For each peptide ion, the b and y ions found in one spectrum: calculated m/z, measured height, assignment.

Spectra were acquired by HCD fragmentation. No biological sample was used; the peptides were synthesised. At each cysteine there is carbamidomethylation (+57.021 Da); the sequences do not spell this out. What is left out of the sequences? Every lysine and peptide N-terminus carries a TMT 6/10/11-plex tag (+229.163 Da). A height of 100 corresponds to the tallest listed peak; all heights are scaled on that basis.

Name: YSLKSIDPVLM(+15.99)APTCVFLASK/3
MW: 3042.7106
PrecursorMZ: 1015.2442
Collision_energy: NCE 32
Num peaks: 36
376.28 13 y1
393.23 3 b1
463.31 15 y2
475.81 2 b4++
480.27 2 b2
519.32 5 b5++
534.34 19 y3
575.87 7 b6++
593.35 1 b3
626.35 2 y9++
633.38 100 b7++
647.43 14 y4
661.87 2 y10++
681.91 7 b8++
731.44 25 b9++
787.98 20 b10++
794.50 23 y5
861.50 13 b11++
893.57 6 y6
897.02 12 b12++
950.61 4 b4
1037.64 3 b5
1053.60 6 y7
1125.62 2 b16++
1150.72 3 b6
1154.64 3 y8
1251.70 29 y9
1265.75 22 b7
1322.73 7 y10
1461.87 4 b9
1469.77 2 y11
1574.96 3 b10
1582.85 2 y12
1721.99 2 b11
1778.97 3 y14
1793.03 2 b12

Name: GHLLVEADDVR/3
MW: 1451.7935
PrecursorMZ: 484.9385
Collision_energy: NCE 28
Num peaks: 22
175.12 8 y1
212.63 10 b2++
269.17 77 b3++
274.19 88 y2
287.19 2 b1
325.71 80 b4++
375.25 24 b5++
389.21 11 y3
402.20 3 y7++
424.25 100 b2
439.77 21 b6++
475.29 5 b7++
504.24 12 y4
532.80 3 b8++
537.33 82 b3
575.28 41 y5
590.31 11 b9++
650.42 31 b4
704.32 72 y6
749.49 7 b5
803.39 64 y7
916.47 12 y8

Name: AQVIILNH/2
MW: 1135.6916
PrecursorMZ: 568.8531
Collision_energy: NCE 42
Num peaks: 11
156.08 80 y1
270.12 17 y2
301.21 12 b1
383.20 2 y3
429.27 50 b2
496.29 3 y4
528.33 96 b3
609.37 7 y5
641.42 100 b4
754.50 47 b5
867.59 11 b6

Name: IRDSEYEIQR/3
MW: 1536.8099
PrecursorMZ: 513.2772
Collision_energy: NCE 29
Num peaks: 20
175.12 46 y1
250.18 6 b2++
303.18 8 y2
307.69 51 b3++
343.25 1 b1
351.21 5 b4++
354.69 6 y5++
415.73 35 b5++
416.26 32 y3
497.26 17 b6++
545.30 30 y4
561.79 100 b7++
618.33 50 b8++
682.36 72 b9++
708.37 39 y5
837.41 5 y6
924.44 19 y7
1039.47 2 y8
1122.56 8 b7
1235.65 5 b8

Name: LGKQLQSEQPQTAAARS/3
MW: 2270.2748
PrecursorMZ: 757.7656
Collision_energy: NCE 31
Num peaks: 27
262.15 2 y2
333.19 4 y3
343.25 12 b1
379.27 7 b3++
400.28 2 b2
401.21 16 y8++
404.23 7 y4
443.30 17 b4++
475.26 7 y5
499.84 29 b5++
563.87 43 b6++
576.31 10 y6
607.39 18 b7++
671.91 47 b8++
704.37 3 y7
735.94 100 b9++
801.42 44 y8
848.49 5 b11++
885.59 1 b4
899.02 3 b12++
929.48 9 y9
934.54 3 b13++
965.02 9 y16++
970.05 3 b14++
1005.57 2 b15++
1145.55 6 y11
1273.61 2 y12

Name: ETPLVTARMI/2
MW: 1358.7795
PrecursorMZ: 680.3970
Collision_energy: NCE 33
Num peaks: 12
263.14 14 y2
359.21 63 b1
460.26 57 b2
490.28 6 y4
549.33 100 b8++
591.33 12 y5
670.40 24 b4
769.47 51 b5
870.51 12 b6
900.53 65 y8
941.55 9 b7
1001.58 46 y9

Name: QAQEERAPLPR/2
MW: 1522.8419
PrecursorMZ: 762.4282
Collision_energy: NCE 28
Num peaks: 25
175.12 93 y1
272.17 86 y2
358.23 100 b1
419.75 14 y7++
429.27 36 b2
482.31 71 y4
486.26 14 b6++
521.78 29 b7++
553.35 86 y5
557.32 36 b3
570.30 7 b8++
583.82 21 y10++
626.85 79 b9++
675.37 57 b10++
686.37 79 b4
709.45 57 y6
815.41 86 b5
838.49 64 y7
967.53 14 y8
971.51 50 b6
1042.55 29 b7
1095.59 14 y9
1166.63 29 y10
1252.68 57 b9
1349.74 86 b10

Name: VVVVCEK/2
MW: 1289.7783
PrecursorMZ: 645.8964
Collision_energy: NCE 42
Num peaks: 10
329.24 100 b1
376.28 55 y1
428.31 72 b2
505.32 18 y2
527.38 52 b3
626.44 13 b4
665.35 30 y3
764.42 19 y4
863.49 8 y5
962.55 11 y6